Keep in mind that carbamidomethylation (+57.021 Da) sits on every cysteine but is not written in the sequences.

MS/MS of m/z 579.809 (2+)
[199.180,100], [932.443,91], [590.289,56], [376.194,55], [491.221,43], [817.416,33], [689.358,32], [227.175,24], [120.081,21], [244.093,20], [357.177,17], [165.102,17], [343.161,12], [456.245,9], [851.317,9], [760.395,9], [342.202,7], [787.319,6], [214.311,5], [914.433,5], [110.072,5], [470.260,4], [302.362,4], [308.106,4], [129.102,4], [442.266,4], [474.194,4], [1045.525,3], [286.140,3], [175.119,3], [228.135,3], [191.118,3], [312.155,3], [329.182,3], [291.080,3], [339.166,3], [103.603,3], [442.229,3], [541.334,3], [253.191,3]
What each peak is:
175.119 → y1 +R
376.194 → y4 +GSG
491.221 → y5 +N[Deamidated]
590.289 → y6 +V
689.358 → y7 +V
760.395 → y8 +A
817.416 → y9 +G
932.443 → y10 +D
1045.525 → y11 +I
227.175 → b2 +LI
342.202 → b3 +D
470.260 → b5 +GA
474.194 → y5-NH3
914.433 → y10-H2O
199.180 → a2
442.266 → a5
228.135 → internal GAV
244.093 → internal DGA
286.140 → internal IDG
343.161 → internal DGAV
357.177 → internal IDGA
Candidate peptides: {"LIDGAVVN[Deamidated]GSGR": "very strong"}
Molecular formula: C48H83N15O18
Monoisotopic mass: 1157.6041 Da
Intensity explained: 83%
Cleavages seen: 9 of 11
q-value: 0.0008
Measured neutral mass: 1157.603 Da

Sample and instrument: Origin (species): Legionella pneumophila. The protease used was trypsin. For these measurements the instrument was Q Exactive and fragmentation was done by HCD.